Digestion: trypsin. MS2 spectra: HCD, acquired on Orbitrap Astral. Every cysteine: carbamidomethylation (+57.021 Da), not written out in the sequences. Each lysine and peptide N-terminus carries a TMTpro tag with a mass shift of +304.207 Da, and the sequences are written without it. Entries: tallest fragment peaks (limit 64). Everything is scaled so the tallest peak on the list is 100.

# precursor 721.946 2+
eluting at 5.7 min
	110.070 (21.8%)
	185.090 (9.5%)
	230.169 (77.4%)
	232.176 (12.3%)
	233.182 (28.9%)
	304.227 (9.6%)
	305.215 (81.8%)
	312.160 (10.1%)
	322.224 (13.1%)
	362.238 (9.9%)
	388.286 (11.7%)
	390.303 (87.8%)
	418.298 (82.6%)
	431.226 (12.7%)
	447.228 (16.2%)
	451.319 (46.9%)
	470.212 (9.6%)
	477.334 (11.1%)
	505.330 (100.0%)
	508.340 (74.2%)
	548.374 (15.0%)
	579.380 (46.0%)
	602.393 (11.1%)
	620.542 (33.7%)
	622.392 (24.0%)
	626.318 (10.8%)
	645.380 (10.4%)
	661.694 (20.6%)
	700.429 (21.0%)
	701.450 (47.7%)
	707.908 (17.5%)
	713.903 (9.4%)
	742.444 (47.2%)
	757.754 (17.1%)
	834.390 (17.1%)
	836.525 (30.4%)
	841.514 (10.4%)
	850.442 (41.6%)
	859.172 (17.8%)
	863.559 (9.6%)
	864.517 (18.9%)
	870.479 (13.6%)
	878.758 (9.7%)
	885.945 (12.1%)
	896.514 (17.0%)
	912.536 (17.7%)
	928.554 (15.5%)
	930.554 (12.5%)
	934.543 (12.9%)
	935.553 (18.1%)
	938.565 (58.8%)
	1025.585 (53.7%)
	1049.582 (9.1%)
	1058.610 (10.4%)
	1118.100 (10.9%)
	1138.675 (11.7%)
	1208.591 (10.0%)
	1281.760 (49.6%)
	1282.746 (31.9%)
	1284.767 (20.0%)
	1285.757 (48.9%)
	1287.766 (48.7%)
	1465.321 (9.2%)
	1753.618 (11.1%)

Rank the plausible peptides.
LSPVYAGK
Match confidence: near certain, 99%

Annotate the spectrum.
internal SP 185.090
whole tag 305.215
a_1 390.303
b_1 418.298
internal PVYA 431.226
y_1 451.319
a_2 477.334
b_2 505.330
y_2 508.340
y_3 579.380
b_3 602.393
b_4 701.450
y_4 742.444
a_5 836.525
y_5 841.514
b_5 864.517
b_6 935.553
y_6 938.565
y_7 1025.585

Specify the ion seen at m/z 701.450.
Identity of m/z 701.450: b_4 - the first 4 residues (LSPV), charge 1+.

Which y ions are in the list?
y1, y2, y3, y4, y5, y6 and y7.